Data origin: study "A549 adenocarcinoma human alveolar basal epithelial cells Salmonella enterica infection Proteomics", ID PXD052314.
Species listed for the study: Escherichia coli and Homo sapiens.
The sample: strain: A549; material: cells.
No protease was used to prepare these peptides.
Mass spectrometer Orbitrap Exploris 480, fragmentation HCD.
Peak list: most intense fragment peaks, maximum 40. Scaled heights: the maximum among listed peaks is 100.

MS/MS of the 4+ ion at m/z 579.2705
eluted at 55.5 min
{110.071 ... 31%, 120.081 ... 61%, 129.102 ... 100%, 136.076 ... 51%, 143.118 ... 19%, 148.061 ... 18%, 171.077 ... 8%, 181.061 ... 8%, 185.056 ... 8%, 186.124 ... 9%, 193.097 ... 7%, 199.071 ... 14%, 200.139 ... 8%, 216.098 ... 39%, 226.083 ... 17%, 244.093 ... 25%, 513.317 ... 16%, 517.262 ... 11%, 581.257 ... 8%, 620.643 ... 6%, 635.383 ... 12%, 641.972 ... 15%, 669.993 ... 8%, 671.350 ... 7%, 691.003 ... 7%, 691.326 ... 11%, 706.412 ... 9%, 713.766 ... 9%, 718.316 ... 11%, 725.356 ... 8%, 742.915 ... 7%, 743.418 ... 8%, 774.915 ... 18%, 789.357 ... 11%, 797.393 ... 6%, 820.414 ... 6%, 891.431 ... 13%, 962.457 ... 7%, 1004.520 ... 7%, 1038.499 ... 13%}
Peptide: NEFGYSNRVVDLMAHM(ox)ASKE, strong
Modifications: oxidation on M16
Theoretical neutral mass: 2313.0518 Da
Cleavages seen: 6 of 19
Taxon: Homo sapiens
Order taken from the database: N1-E2, G4-M13, M16-K19
Marked peaks:
110.07 imm. H
120.08 imm. F
136.08 imm. Y
148.06 y1
216.10 a2
226.08 b2-H2O
244.09 b2
517.26 y5-CH4SO
581.26 y5
641.97 y17^3
691.00 y18^3
718.32 y6
725.36 y7-CH4SO
789.36 y7
962.46 y17^2